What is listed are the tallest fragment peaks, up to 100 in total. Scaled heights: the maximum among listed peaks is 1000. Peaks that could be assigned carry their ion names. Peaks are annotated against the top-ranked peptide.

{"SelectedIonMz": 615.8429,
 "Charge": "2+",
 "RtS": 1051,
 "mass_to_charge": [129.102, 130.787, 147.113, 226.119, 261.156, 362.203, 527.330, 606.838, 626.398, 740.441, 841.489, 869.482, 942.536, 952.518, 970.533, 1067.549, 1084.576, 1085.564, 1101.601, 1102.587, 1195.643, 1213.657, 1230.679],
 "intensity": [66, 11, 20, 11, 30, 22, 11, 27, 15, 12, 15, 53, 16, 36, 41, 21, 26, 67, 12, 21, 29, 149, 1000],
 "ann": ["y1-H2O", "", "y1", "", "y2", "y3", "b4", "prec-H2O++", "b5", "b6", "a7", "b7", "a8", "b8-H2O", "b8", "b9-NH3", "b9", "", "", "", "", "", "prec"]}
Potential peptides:
* RIKEVNETNK 99%
Molecular formula: C51H91N17O18
Calculated monoisotopic mass: 1229.6728 Da
Matched intensity: 82%
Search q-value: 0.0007
Observed mass: 1229.671 Da

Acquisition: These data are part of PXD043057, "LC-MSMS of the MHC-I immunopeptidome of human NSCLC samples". The sample was taken from Homo sapiens. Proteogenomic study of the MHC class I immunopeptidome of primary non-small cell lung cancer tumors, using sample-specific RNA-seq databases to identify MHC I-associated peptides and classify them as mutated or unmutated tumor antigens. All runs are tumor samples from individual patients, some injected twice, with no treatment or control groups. Experimental condition: material: lung tumor tissue; clinical group: non-small cell lung carcinoma; extract: MHC class I immunoprecipitation (W6/32), eluted peptides. Peptides analyzed as is, no protease digest. Measurements were performed with orbitrap as the instrument.